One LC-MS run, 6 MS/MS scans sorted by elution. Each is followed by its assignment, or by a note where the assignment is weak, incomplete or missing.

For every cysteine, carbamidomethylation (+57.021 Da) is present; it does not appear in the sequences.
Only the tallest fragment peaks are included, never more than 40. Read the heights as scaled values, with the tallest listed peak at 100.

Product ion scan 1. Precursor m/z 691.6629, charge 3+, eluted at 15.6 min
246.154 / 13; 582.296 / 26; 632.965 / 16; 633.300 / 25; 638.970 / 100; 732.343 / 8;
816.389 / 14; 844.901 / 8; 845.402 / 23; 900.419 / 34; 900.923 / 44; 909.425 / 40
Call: unassigned
Precursor neutral mass: 2071.967 Da

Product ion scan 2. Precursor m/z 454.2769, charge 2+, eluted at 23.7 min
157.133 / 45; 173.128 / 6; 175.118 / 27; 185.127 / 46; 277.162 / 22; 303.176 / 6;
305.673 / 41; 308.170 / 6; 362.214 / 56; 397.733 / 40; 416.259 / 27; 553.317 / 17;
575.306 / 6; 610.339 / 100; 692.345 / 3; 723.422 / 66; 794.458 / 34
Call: IAIGHIQR [secure, 99%]
Calculated mass: 906.5399 Da | Precursor mass error: -0.8 ppm | Explained intensity: 97% | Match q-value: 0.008 | Precursor neutral mass: 906.539 Da | Residues the ladder does not order: none
Identified fragments:
a2 157.133
y1 175.118
b2 185.127
y4²⁺ 277.162
y2 303.176
y5²⁺ 305.673
IGH internal 308.170
y6²⁺ 362.214
y7²⁺ 397.733
y3 416.259
y4 553.317
y5 610.339
y6 723.422
y7 794.458

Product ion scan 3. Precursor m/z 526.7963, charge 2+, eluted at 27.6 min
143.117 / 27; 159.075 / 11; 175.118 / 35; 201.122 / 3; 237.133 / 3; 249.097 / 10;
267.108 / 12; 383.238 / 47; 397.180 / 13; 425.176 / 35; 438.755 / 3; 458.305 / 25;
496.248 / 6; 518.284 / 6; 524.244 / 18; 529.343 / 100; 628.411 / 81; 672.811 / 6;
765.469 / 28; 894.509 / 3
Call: SAEHVAGLLR [secure, 99%]
Calculated mass: 1051.5774 Da | Precursor mass error: +0.6 ppm | Explained intensity: 92% | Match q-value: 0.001 | Precursor neutral mass: 1051.578 Da | Residues the ladder does not order: S1-A2, G7-L9
Identified fragments:
b2 159.075
y1 175.118
HV internal 237.133
EH-H2O internal 249.097
EH internal 267.108
y7²⁺ 383.238
a4 397.180
b4 425.176
y8-H2O²⁺ 438.755
y4 458.305
a5 496.248
prec-NH3²⁺ 518.284
b5 524.244
y5 529.343
y6 628.411
y7 765.469
y8 894.509

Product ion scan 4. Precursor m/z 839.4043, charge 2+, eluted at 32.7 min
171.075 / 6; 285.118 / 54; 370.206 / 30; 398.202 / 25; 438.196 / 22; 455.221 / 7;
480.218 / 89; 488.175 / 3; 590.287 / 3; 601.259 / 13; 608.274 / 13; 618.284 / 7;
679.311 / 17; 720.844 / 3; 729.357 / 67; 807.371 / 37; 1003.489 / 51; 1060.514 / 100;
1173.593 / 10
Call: no peptide assigned
Precursor neutral mass: 1676.794 Da

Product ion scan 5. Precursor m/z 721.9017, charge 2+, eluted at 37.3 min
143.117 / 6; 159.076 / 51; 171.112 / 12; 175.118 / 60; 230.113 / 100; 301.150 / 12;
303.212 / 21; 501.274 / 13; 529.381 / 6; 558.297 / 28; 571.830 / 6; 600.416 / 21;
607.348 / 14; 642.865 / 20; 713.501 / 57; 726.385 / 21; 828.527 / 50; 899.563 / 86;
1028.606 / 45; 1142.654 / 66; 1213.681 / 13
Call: ASAANAEDLALIKR [secure, 98%]
Calculated mass: 1441.7889 Da | Precursor mass error: -0.0 ppm | Explained intensity: 77% | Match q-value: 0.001 | Precursor neutral mass: 1441.789 Da | Residues the ladder does not order: A1-S2, A6-E7
Identified fragments:
b2 159.076
y1 175.118
b3 230.113
b4 301.150
y2 303.212
y4 529.381
y10²⁺ 571.830
y5 600.416
y11²⁺ 607.348
y12²⁺ 642.865
y6 713.501
y7 828.527
y9 1028.606
y10 1142.654
y11 1213.681

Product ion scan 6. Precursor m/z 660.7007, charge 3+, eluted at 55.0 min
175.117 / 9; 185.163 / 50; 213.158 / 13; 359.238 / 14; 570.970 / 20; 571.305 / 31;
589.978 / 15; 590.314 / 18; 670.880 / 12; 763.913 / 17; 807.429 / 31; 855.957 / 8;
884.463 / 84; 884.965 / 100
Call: LVGPSGEQVGVVRVEDALR [probable, 90%]
Calculated mass: 1979.0800 Da | Precursor mass error: +0.1 ppm | Explained intensity: 100% | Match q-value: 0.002 | Precursor neutral mass: 1979.080 Da | Residues the ladder does not order: L1-V2, G6-E7, Q8-D16, A17-L18
Identified fragments:
y1 175.117
a2 185.163
b2 213.158
y3 359.238
y16³⁺ 570.970
y16³⁺ 13C 571.305
y17³⁺ 589.978
y17³⁺ 13C 590.314
y12²⁺ 670.880
y14²⁺ 763.913
y15²⁺ 807.429
y16²⁺ 855.957
y17²⁺ 884.463
y17²⁺ 13C 884.965

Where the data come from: The digest was prepared with trypsin. Note that the instrument was Q Exactive.